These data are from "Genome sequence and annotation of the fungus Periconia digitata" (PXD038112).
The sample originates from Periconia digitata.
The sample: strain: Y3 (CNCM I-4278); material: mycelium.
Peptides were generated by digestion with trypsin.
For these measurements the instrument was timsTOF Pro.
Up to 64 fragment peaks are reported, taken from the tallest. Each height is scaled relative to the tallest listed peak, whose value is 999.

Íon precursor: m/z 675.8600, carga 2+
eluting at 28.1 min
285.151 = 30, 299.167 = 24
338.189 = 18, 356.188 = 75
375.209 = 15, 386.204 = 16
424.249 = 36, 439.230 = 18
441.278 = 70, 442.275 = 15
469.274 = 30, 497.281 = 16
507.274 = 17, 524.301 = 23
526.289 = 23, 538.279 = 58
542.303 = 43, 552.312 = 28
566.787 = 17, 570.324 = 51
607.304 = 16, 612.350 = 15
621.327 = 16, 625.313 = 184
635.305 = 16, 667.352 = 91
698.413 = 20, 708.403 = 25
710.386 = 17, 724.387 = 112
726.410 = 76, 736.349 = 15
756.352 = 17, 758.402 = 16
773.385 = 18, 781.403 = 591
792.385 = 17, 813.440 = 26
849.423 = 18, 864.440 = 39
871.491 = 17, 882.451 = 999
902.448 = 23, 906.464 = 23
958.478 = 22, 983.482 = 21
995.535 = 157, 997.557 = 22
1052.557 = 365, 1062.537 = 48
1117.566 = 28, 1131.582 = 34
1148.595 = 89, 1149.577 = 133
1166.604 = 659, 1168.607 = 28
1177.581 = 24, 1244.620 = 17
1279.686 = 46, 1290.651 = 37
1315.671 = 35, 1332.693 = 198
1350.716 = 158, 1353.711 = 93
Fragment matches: b3 = 299.167; b4-H2O = 338.189; b4 = 356.188; int NGLT = 386.204; a5 = 441.278; b5 = 469.274; y4 = 538.279; b6-H2O = 552.312; b6 = 570.324; y5-H2O = 607.304; y5 = 625.313; precursor-NH3++ = 667.352; a8 = 698.413; b8-H2O = 708.403; y6 = 724.387; b8 = 726.410; y7 = 781.403; b9 = 813.440; y8-H2O = 864.440; y8 = 882.451; b10-H2O = 958.478; y9 = 995.535; y10 = 1052.557; y11-H2O = 1148.595; y11-NH3 = 1149.577; y11 = 1166.604; y12 = 1279.686; precursor = 1350.716
Best match: AINGLTGVSYIDK (confident)
Formula: C60H99N15O20
Backbone bonds with an ion: 9 of 12
Protein's organism: Periconia digitata
Peptide ends: one end was not made by the enzyme